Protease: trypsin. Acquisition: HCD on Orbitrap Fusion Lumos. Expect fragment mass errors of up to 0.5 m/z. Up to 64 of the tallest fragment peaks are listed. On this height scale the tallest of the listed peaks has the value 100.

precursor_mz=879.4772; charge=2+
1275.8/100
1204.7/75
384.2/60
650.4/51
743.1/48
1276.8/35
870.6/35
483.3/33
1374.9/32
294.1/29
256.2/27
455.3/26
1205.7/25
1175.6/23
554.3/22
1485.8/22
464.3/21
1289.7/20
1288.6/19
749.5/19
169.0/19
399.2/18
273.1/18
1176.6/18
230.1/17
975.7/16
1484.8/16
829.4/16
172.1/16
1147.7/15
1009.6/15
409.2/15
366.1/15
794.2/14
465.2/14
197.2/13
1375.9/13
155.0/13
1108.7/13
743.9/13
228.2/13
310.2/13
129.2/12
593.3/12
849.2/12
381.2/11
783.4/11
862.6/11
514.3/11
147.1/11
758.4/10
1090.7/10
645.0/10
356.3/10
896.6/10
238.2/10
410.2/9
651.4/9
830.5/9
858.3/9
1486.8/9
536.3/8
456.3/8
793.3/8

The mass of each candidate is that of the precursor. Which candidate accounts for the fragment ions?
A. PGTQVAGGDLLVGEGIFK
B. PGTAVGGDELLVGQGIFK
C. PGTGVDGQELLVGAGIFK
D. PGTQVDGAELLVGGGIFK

Option A. Matched b and y fragment ions: 23 for A, 8 for B, 6 for C and 10 for D.

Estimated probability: 0.99
Fragment ions: 129.2 y(1)-H2O, 147.1 y(1), 155.0 b(2), 228.2 a(3), 238.2 b(3)-H2O, 256.2 b(3), 294.1 y(2), 356.3 a(4), 384.2 b(4), 455.3 a(5), 464.3 y(4), 483.3 b(5), 536.3 b(6)-H2O, 554.3 b(6), 593.3 y(5) or b(7)-H2O, 650.4 y(6), 743.1 y(15)-H2O++, 749.5 y(7), 783.4 b(9), 862.6 y(8), 870.6 parent-H2O++, 896.6 b(10), 975.7 y(9), 1009.6 b(11), 1090.7 y(10) or b(12)-H2O, 1108.7 b(12), 1147.7 y(11), 1204.7 y(12), 1205.7 y(12) iso1, 1275.8 y(13), 1276.8 y(13) iso1, 1374.9 y(14), 1375.9 y(14) iso1, 1485.8 y(15)-NH3, 1486.8 y(15)-NH3 iso1